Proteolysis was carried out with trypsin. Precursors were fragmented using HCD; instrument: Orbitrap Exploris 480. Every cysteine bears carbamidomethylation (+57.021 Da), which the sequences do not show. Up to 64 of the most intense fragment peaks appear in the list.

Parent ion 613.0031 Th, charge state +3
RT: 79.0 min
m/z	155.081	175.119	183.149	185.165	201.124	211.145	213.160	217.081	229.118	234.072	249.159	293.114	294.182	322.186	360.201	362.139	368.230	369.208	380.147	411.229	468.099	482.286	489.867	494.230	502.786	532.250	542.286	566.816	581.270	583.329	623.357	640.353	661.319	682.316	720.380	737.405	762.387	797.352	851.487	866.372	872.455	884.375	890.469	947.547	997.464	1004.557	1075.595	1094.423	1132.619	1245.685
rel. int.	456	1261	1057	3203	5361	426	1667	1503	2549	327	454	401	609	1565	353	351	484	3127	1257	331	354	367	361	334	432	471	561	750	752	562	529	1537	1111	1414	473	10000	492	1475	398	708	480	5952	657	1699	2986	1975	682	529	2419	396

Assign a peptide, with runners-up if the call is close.
VLSEYIGAGPLPGTGLHR
How sure: 0.99

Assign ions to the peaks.
internal-GP (155.081), y1 (175.119), internal-PL-28 (183.149), a2 (185.165), internal-LS (201.124), internal-PL (211.145), b2 (213.160), internal-SE (217.081), internal-EY (293.114), y7-18^2 (360.201), y7^2 (369.208), internal-SEY (380.147), b4-18 (411.229), y4 (482.286), y10^2 (502.786), y16^3 (542.286), y12^2 (566.816), y5 (583.329), y13^2 (623.357), y6 (640.353), y7-17 (720.380), y7 (737.405), b9-18 (872.455), b9 (890.469), y9 (947.547), y10 (1004.557), y11 (1075.595), y12 (1132.619), y13 (1245.685)